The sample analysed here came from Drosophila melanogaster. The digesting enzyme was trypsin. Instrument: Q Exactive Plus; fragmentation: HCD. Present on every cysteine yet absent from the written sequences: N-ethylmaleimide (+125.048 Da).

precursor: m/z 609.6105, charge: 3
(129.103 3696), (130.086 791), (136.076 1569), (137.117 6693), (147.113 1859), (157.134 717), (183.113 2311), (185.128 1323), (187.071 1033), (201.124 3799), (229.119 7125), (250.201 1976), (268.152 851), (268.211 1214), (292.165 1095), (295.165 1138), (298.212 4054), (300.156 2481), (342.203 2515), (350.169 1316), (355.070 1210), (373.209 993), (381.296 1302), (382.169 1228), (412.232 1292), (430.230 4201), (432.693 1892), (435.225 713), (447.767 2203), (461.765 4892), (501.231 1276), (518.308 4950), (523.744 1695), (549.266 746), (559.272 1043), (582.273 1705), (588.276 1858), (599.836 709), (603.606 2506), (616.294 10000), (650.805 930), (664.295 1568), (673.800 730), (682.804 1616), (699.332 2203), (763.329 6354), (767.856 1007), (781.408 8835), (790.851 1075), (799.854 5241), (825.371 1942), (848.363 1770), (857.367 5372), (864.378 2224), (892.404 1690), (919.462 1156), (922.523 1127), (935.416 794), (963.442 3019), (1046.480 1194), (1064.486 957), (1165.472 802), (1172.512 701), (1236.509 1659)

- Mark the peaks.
  y1-18 = 129.103; y1-17 = 130.086; imm(Y) = 136.076; y1 = 147.113; int DA = 187.071; a2 = 201.124; b2 = 229.119; int YK = 292.165; b3 = 300.156; y7-64(2+) = 350.169; y3 = 373.209; y7(2+) = 382.169; y4 = 430.230; y8(2+) = 432.693; b10-18(2+) = 523.744; y5 = 559.272; precursor-64(3+) = 588.276; precursor-18(3+) = 603.606; y6 = 616.294; y13-64(2+) = 650.805; y13-18(2+) = 673.800; y13(2+) = 682.804; y7-64 = 699.332; y7 = 763.329; y15-64(2+) = 767.856; y15-18(2+) = 790.851; y15(2+) = 799.854; y16-64(2+) = 825.371; y16-18(2+) = 848.363; y16(2+) = 857.367; y8 = 864.378; b8 = 892.404; y9 = 935.416; b9 = 963.442; b10-18 = 1046.480; b10 = 1064.486; y11 = 1165.472; y12-64 = 1172.512; y12 = 1236.509

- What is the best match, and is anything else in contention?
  {"LDAYKADDATM[Oxidation]GEGPEK": 0.99}